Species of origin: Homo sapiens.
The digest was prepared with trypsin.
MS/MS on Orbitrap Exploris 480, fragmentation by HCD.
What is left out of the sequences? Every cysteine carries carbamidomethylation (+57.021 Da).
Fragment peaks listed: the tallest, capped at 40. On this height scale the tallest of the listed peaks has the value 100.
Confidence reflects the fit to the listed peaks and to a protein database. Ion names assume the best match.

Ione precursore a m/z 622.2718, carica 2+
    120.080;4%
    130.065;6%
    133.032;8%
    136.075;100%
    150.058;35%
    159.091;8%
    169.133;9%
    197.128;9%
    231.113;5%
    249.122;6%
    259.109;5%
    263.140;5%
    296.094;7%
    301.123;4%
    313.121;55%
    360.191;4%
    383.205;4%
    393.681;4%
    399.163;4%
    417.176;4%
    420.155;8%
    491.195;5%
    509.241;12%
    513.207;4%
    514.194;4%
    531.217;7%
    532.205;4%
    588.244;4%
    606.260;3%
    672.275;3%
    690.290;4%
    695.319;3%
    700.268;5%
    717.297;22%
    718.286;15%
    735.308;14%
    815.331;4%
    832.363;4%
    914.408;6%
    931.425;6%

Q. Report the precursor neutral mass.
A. Computed: 1242.529 Da. Method: (m/z − 1.00728) × 2.

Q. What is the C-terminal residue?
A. M (methionine).

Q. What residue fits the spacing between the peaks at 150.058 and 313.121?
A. A difference of 163.063 is observed; it matches tyrosine (Y), residue mass 163.063.

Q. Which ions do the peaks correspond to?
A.
150.06 → y_1 +M
313.12 → y_2 +Y
509.24 → y_4 +PV
695.32 → y_5 +W
735.31 → b_6
832.36 → b_7 +P
931.43 → b_8 +V
259.11 → b_2-H2O
417.18 → b_4-H2O
531.22 → b_5-H2O
532.21 → b_5-NH3
717.30 → b_6-H2O
718.29 → b_6-NH3
815.33 → b_7-NH3
914.41 → b_8-NH3
249.12 → a_2
169.13 → int(PV-CO)
197.13 → int(PV)
263.14 → int(VY)
360.19 → int(PVY)
383.21 → int(WPV)
120.08 → imm F
136.08 → imm Y
159.09 → imm W

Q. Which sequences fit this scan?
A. EFGTNWPVYM
ID confidence: 99%

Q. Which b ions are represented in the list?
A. b6, b7 and b8.

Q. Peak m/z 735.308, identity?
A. m/z 735.308 represents b_6, namely the first 6 residues (EFGTNW), charge 1+.

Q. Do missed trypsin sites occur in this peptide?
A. No missed cleavages.